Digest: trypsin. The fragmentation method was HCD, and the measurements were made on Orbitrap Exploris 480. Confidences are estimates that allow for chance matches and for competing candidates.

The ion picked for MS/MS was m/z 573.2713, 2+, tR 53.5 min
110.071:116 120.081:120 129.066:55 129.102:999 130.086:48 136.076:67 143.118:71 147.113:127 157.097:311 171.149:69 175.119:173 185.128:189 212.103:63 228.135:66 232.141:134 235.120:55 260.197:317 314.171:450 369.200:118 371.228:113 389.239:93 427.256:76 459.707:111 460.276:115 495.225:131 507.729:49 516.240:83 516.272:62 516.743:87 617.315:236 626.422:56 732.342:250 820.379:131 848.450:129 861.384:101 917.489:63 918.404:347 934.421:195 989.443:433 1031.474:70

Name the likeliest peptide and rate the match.
GVAGEDTFHGR (0.99)

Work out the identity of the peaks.
110.07 = H immonium | 120.08 = F immonium | 129.07 = internal AG | 129.10 = a2 | 157.10 = b2 | 175.12 = y1 | 228.14 = b3 | 232.14 = y2 | 369.20 = y3 | 459.71 = y8²⁺ | 495.23 = y9²⁺ | 516.27 = y4 | 617.32 = y5 | 732.34 = y6 | 861.38 = y7 | 918.40 = y8 | 989.44 = y9

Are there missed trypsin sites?
No missed cleavages.

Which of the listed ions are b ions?
b2 and b3.

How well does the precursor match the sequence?
Against the calculated m/z of 573.2703, the error is +1.7 ppm.

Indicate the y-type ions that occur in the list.
y1, y2, y3, y4, y5, y6, y7, y8 and y9.